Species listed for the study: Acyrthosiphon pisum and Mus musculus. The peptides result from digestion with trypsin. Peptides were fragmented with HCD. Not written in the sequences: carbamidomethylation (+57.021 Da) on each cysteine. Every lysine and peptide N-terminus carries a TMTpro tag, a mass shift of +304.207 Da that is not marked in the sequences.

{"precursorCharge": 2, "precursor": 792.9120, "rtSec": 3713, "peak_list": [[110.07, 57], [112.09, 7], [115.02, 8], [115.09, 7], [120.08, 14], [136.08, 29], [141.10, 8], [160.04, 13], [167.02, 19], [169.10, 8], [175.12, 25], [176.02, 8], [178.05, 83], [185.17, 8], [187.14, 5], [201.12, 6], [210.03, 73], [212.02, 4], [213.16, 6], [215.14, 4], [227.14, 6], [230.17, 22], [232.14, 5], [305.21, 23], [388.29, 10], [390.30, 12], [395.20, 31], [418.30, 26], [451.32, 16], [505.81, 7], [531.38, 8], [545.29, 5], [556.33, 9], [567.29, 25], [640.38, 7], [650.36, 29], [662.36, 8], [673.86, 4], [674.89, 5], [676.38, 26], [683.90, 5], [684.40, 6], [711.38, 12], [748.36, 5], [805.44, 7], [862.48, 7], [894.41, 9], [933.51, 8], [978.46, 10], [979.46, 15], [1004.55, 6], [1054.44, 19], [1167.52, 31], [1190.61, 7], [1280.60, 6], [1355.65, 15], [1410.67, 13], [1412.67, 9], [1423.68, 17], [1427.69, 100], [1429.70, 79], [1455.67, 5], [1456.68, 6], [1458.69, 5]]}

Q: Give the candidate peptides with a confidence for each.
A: LLCGGGAAADRGY [99%]

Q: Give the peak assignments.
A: 395.20 = y3 | 1167.52 = y12 | 136.08 = immonium Y | 418.30 = b1 | 305.21 = cleaved tag | 1054.44 = y11 | 390.30 = a1 | 894.41 = y10 | 531.38 = b2 | 933.51 = b7 | 862.48 = b6 | 112.09 = immonium R-NH3 | 1190.61 = b10 | 1004.55 = b8 | 673.86 = b11(2+)

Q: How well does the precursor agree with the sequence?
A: Expected m/z 792.9098; deviation +2.8 ppm.

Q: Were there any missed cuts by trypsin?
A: 1 altogether: after R11.